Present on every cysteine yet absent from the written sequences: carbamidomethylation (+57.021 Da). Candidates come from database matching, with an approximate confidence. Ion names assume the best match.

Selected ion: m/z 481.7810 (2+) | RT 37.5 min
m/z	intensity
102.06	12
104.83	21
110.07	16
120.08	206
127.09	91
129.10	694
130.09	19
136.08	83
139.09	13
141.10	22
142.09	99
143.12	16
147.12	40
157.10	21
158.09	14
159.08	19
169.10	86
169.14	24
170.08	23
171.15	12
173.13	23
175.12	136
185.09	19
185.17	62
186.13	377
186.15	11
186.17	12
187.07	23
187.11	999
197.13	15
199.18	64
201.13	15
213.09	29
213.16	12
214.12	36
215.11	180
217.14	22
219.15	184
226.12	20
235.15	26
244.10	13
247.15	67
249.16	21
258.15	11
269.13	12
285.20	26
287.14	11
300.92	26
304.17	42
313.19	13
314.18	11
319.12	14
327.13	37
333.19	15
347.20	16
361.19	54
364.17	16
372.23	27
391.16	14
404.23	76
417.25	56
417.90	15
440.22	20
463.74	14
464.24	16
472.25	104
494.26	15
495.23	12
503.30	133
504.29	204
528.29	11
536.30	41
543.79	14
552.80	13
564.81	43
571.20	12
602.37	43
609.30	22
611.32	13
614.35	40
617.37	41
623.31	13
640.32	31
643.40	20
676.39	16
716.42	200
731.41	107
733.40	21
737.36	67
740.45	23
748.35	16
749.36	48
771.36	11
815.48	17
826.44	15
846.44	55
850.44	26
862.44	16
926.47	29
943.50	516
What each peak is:
120.08: imm F
716.42: y7
219.15: a2
175.12: y1
503.30: y5
731.41: b7
404.23: y4
247.15: b2
361.19: b3
602.37: y6
815.48: y8
333.19: y3
158.09: y1-17
Assignment: FVNVVATGR
Certainty: near certain, 99%
Formula: C43H71N13O12
Monoisotopic mass: 961.5345 Da
Mass error: +13.4 ppm
Cleavages seen: 8 of 8
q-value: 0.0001
Protein: Signal peptide peptidase SppA (sppA, A0A2R7ZZX1)
Species: Carnobacterium divergens
Order not shown by the fragments: none

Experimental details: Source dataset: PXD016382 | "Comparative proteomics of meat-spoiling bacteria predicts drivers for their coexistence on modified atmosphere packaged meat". Experimental condition: material: bacterial cells; medium: meat simulation medium; time: exponential growth phase. Protein digestion was performed with trypsin. Instrument used: Q Exactive HF-X. Fragmentation used: HCD.